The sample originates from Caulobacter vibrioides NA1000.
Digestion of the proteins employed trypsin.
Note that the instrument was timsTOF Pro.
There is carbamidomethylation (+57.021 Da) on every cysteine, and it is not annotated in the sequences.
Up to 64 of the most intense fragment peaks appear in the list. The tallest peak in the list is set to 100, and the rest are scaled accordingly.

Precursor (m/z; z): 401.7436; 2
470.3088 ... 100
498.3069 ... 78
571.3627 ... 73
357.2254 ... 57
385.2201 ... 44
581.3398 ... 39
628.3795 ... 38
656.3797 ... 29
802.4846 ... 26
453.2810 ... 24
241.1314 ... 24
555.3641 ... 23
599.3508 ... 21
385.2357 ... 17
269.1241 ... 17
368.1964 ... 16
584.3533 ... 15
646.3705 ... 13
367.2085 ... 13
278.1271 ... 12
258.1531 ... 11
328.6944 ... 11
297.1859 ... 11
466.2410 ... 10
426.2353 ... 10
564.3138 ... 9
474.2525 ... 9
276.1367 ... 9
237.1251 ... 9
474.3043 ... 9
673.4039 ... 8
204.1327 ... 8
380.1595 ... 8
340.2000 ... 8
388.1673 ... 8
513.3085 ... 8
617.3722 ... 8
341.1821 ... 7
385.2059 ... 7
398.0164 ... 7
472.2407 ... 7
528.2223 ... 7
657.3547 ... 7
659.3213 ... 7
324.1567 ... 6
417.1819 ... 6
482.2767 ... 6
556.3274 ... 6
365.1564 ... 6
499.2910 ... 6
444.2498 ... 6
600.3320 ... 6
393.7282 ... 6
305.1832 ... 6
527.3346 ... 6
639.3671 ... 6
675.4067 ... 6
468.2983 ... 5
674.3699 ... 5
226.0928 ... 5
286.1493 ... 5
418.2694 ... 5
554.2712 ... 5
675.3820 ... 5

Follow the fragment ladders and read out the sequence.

Charge 2+ and m/z 401.7436 put the neutral mass of the precursor at 801.473 Da.

Beginning at water plus a proton (19.018), read the y ions from the C-terminus:
y2 204.1327: +185.1149 = a gap that fits G + K (order open)
y3 305.1832: +101.0505 = T
y4 418.2694: +113.0862 = L/I
y6 646.3705: +228.1011 = a gap that fits D + L/I, or E + V, or M + P, or N + N (order open)
Going from the last y ion to the whole peptide (MH+): 156.11 = R

b series, read from the N-terminus, starting from a proton (1.007):
b2 286.1493: +285.1420 = a gap that fits E + R, or V + W (order open)
b3 385.2201: +99.0708 = V
b4 498.3069: +113.0868 = L/I
b5 599.3508: +101.0439 = T
b6 656.3797: +57.0289 = G
From: last b ion; to: whole peptide (MH+ - H2O); difference: 128.09 = K

Joining the ladders at b 286.1493 and y 646.3705: 129.03 = E

The matching peptide is REVITGK; 801.471 Da is its calculated mass. The masses do not tell L from I, so that choice is not read from the ladders.

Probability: 0.99
Fragment assignments: 204.1327 (y2), 305.1832 (y3), 418.2694 (y4), 646.3705 (y6), 286.1493 (b2), 385.2201 (b3), 498.3069 (b4), 599.3508 (b5), 656.3797 (b6), 328.6944 (b6++), 269.1241 (b2-NH3), 367.2085 (b3-H2O), 368.1964 (b3-NH3), 581.3398 (b5-H2O), 258.1531 (a2), 357.2254 (a3), 470.3088 (a4), 628.3795 (a6), 802.4846 (precursor)